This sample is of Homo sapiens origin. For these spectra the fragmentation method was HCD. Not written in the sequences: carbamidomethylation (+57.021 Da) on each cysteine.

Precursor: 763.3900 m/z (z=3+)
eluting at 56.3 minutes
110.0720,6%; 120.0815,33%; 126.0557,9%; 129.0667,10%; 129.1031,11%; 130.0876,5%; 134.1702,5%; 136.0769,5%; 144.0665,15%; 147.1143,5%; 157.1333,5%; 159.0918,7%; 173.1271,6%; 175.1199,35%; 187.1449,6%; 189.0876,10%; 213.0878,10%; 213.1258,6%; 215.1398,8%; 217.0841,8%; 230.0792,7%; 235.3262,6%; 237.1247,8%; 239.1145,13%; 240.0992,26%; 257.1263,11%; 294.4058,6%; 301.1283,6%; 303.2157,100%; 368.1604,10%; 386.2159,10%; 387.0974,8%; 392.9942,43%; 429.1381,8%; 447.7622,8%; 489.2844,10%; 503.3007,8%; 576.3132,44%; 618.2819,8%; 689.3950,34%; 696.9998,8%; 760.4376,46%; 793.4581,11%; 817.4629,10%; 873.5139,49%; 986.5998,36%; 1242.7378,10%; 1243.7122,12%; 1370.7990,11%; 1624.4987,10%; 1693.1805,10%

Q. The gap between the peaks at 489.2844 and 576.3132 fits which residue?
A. The step is 87.0288; serine (S) has residue mass 87.0320 and matches it.

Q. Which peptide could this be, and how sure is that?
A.
  DTNDEETIQQQILALSADKR (prob. 0.99)

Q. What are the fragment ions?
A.
ion	m/z
y1	175.1199
int. TI-CO	187.1449
a2	189.0876
int. TI	215.1398
b2	217.0841
int. ND	230.0792
int. QQ	257.1263
y2	303.2157
y4	489.2844
y5	576.3132
y6	689.3950
y7	760.4376
y8	873.5139
y9	986.5998
y11	1242.7378
y12	1370.7990

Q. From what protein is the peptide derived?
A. Synapse-associated protein 1 (SYAP1, Q96A49), residues 129 to 148.

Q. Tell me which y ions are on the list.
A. y1, y2, y4, y5, y6, y7, y8, y9, y11 and y12.

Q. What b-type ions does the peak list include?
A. b2.